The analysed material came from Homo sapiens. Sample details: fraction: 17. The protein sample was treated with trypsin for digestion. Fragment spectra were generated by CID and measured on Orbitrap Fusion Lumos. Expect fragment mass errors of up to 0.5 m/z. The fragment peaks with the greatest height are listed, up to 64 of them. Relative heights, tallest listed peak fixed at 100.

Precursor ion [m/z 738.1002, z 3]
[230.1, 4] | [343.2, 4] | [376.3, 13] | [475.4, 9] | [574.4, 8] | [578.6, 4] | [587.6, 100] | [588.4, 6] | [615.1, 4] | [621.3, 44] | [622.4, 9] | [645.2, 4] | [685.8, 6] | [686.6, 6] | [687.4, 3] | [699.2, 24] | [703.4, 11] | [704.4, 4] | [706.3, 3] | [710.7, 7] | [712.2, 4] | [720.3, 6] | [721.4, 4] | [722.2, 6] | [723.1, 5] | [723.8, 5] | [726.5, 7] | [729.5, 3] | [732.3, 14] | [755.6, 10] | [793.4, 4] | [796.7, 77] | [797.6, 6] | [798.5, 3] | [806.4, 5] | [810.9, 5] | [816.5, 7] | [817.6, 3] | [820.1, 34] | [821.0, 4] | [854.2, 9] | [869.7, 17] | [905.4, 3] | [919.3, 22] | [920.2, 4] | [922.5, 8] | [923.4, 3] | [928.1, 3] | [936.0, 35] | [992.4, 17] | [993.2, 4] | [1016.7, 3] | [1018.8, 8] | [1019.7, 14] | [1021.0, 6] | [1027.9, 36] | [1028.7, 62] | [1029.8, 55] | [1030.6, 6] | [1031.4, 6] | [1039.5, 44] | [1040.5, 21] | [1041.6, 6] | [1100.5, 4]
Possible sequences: {"[TMT6plex]-LYDTAMDK[TMT6plex]LEVVK[TMT6plex]": 0.99}
Modifications: a TMT 6/10/11-plex tag on the N-terminus, a TMT 6/10/11-plex tag on K8 and a TMT 6/10/11-plex tag on K13 | Theoretical neutral mass: 2211.2793 Da | Mass error: -0.3 ppm | Matched intensity: 59% | Source protein: Disks large homolog 5 (DLG5, Q8TDM6) | Position in protein: 302-314 | Organism: Homo sapiens | Order not fixed by the main ion series: T4-A5, M6-D7
Peak annotations:
[230.1, 4] unassigned | [343.2, 4] b1 | [376.3, 13] y1 | [475.4, 9] y2 | [574.4, 8] y3 | [578.6, 4] unassigned | [587.6, 100] y6²⁺ | [588.4, 6] unassigned | [615.1, 4] unassigned | [621.3, 44] b3 | [622.4, 9] b3+i | [645.2, 4] unassigned | [685.8, 6] unassigned | [686.6, 6] unassigned | [687.4, 3] unassigned | [699.2, 24] b8²⁺ | [703.4, 11] y4 | [704.4, 4] unassigned | [706.3, 3] unassigned | [710.7, 7] unassigned | [712.2, 4] unassigned | [720.3, 6] unassigned | [721.4, 4] unassigned | [722.2, 6] unassigned | [723.1, 5] unassigned | [723.8, 5] unassigned | [726.5, 7] unassigned | [729.5, 3] unassigned | [732.3, 14] prec-H2O³⁺ | [755.6, 10] b9²⁺ | [793.4, 4] b5 | [796.7, 77] y10²⁺ | [797.6, 6] unassigned | [798.5, 3] unassigned | [806.4, 5] unassigned | [810.9, 5] unassigned | [816.5, 7] y5 | [817.6, 3] y5+i | [820.1, 34] b10²⁺ | [821.0, 4] unassigned | [854.2, 9] y11²⁺ | [869.7, 17] b11²⁺ | [905.4, 3] unassigned | [919.3, 22] b12²⁺ | [920.2, 4] unassigned | [922.5, 8] unassigned | [923.4, 3] unassigned | [928.1, 3] unassigned | [936.0, 35] y12²⁺ | [992.4, 17] unassigned | [993.2, 4] unassigned | [1016.7, 3] unassigned | [1018.8, 8] unassigned | [1019.7, 14] unassigned | [1021.0, 6] unassigned | [1027.9, 36] unassigned | [1028.7, 62] unassigned | [1029.8, 55] unassigned | [1030.6, 6] unassigned | [1031.4, 6] unassigned | [1039.5, 44] b7 | [1040.5, 21] b7+i | [1041.6, 6] unassigned | [1100.5, 4] unassigned